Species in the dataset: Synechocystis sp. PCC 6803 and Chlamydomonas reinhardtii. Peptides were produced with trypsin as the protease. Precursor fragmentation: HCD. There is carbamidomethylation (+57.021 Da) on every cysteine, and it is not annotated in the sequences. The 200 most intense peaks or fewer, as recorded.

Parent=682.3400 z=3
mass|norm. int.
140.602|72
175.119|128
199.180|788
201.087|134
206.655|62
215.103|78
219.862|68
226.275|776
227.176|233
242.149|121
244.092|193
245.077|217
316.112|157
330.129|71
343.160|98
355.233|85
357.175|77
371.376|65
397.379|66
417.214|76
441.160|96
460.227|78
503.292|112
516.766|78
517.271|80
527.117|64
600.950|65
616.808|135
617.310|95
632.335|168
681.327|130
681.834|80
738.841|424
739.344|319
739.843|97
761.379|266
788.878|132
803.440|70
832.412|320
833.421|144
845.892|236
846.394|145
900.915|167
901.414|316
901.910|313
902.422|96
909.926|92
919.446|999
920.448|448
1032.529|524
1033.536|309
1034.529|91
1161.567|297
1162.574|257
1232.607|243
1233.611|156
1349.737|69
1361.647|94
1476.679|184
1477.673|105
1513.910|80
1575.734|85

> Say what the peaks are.
| m/z | ion |
|---|---|
| 919.446 | y8 |
| 199.180 | a2 |
| 1032.529 | y9 |
| 920.448 | y8+i |
| 738.841 | y13^2 |
| 832.412 | y7 |
| 739.344 | y13^2+i |
| 901.414 | y16-17^2 |
| 901.910 | y16-17^2+i |
| 1033.536 | y9+i |
| 1161.567 | y10 |
| 761.379 | y6 |
| 1162.574 | y10+i |
| 1232.607 | y11 |
| 845.892 | y15^2 |
| 227.176 | b2 |
| 245.077 | internal DE |
| 244.092 | internal QD |
| 1476.679 | y13 |
| 632.335 | y5 |
| 900.915 | y16-18^2 |
| 316.112 | internal DEA |
| 1233.611 | y11+i |
| 846.394 | y15^2+i |
| 833.421 | y7+i |
| 616.808 | y11^2 |
| 201.087 | internal EA |
| 175.119 | y1 |
| 242.149 | internal LQ |
| 503.292 | y4 |
| 1477.673 | y13+i |
| 343.160 | internal QDV |
| 739.843 | y13^2+2i |
| 617.310 | y11^2+i |
| 1361.647 | y12 |
| 909.926 | y16^2 |
| 355.233 | b3 |
| 1575.734 | y14 |
| 517.271 | y9^2+i |
| 516.766 | y9^2 |
| 215.103 | internal DV |
| 460.227 | y8^2 |
| 357.175 | internal LQD |
| 330.129 | internal DVD |

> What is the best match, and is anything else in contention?
LLQDVDEAELSAEEAKER [99%]

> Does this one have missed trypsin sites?
No cut occurred after K16, so the count is 1.

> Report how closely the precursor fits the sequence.
Calculation gives m/z 682.3393, hence an error of +1.0 ppm.

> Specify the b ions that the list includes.
b2 and b3.